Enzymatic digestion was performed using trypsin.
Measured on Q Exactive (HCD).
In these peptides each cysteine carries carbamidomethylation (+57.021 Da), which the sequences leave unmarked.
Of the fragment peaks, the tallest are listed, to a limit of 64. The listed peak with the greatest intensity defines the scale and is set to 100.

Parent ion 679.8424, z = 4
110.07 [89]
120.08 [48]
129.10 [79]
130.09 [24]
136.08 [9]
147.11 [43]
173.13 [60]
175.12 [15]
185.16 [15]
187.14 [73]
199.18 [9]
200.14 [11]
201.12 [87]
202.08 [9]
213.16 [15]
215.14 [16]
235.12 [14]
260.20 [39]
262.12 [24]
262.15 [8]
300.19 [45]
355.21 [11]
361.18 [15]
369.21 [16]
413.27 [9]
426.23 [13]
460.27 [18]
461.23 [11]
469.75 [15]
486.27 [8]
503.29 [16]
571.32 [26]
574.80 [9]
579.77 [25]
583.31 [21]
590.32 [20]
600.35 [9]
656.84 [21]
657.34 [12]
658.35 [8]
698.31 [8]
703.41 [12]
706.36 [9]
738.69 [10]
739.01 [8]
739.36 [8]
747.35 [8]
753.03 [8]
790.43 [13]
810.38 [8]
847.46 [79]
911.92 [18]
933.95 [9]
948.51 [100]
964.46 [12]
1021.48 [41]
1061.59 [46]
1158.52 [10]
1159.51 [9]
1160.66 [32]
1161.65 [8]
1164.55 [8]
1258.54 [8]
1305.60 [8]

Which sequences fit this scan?
KFNLPHNSLNFVFHGGSGSTDAEIK 99%

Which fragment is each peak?
imm. H 110.07, y1-H2O 129.10, imm. F 120.08, y1 147.11, y11 1021.48, y2 260.20, y12++ 579.77, y1-NH3 130.09, b11++ 656.84, b10++ 583.31, y4 460.27, b4 503.29, b6++ 369.21, internal NFV 361.18, b8++ 469.75, b7++ 426.23, y10 964.46, b8-NH3++ 461.23, y21+++ 738.69, y12 1158.52, b5 600.35, b10-NH3++ 574.80, internal GGS 202.08, y13 1305.60, b22++ 1164.55, b21+++ 753.03, b4-NH3 486.27

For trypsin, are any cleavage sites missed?
Missed after K1; count 1.

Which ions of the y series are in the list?
y1, y2, y4, y10, y11, y12, y13 and y21.